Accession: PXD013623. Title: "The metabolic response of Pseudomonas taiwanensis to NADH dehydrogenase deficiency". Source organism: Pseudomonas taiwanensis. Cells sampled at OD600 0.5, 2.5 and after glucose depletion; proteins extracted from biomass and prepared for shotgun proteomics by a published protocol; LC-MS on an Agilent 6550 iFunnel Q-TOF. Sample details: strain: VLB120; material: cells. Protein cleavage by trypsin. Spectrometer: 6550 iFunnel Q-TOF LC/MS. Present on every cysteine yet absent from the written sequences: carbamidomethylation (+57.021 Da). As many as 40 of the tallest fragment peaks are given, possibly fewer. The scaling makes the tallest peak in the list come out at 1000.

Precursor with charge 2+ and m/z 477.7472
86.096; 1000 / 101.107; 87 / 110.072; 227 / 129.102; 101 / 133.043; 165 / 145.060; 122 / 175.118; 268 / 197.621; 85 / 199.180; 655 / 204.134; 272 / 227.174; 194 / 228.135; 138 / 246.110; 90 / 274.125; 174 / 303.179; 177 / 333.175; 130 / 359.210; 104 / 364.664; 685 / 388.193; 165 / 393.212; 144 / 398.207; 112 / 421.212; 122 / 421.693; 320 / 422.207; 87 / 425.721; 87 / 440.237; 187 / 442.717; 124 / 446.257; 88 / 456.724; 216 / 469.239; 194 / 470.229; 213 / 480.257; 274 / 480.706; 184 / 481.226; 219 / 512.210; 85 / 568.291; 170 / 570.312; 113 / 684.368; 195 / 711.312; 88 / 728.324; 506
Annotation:
y1 175.118
y2 303.179
y3 440.237
y4 568.291
y5 728.324
y5++ 364.664
y6++ 421.212
b2 227.174
y5-NH3 711.312
a2 199.180
a3 359.210
parent-NH3++ 469.239
immonium L/I 86.096
immonium H 110.072
immonium C(cam) 133.043
Best candidate: LLCQHQR - confident, 99%
Precursor error: -7.0 ppm; Bond coverage: 6 of 6; Protein: NAD(P)H-dependent oxidoreductase (HU747_04155, A0ABR6V2Z2); Observed mass: 953.480 Da; Residues the ladder does not order: none